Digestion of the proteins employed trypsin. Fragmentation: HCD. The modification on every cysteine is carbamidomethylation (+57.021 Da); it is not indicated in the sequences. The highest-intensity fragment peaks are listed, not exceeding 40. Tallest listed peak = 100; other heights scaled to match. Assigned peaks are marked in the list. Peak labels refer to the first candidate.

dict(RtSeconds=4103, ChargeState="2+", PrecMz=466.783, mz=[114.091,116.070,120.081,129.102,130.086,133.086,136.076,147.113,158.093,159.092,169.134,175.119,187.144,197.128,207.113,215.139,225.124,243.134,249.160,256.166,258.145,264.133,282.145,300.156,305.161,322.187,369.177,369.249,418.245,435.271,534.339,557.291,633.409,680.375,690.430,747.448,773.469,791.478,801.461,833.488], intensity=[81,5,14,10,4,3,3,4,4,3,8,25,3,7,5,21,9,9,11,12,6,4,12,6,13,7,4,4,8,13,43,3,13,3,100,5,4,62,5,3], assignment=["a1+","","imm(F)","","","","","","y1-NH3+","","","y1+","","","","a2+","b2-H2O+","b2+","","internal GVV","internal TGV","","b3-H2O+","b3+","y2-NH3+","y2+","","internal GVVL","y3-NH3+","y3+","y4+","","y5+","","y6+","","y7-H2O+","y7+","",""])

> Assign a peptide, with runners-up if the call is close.
[Acetyl]-VTGVVLFR, probability 99%